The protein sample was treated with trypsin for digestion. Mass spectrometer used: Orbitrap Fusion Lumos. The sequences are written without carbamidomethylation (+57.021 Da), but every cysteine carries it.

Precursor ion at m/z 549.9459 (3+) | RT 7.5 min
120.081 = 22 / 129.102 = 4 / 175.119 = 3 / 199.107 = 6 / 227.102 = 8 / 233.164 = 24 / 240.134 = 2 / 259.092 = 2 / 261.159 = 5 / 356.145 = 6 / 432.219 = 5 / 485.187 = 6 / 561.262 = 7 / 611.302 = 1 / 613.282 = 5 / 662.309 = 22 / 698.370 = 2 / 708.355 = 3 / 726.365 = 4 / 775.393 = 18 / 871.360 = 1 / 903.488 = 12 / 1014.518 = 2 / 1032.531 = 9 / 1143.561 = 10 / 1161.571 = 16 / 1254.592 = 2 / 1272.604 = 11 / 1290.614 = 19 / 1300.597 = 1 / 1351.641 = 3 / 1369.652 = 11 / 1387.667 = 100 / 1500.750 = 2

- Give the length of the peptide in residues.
  Residue count: 13.

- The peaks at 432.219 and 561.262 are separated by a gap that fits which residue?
  gap=129.043; residue=glutamate (E); residue mass=129.043

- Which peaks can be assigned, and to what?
  Imm-F at 120.081 | y1 at 175.119 | int(PE-CO) at 199.107 | int(PE) at 227.102 | a2 at 233.164 | int(EE) at 259.092 | b2 at 261.159 | int(PEE) at 356.145 | y3 at 432.219 | int(PEEE) at 485.187 | y4 at 561.262 | int(PEEEK) at 613.282 | y5 at 662.309 | int(PEEEKL) at 726.365 | y6 at 775.393 | y7 at 903.488 | y8-H2O at 1014.518 | y8 at 1032.531 | y9-H2O at 1143.561 | y9 at 1161.571 | y10-H2O at 1272.604 | y10 at 1290.614 | y11-H2O at 1369.652 | y11 at 1387.667 | y12 at 1500.750

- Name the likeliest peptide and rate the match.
  FLPEEEKLTEQER (99%)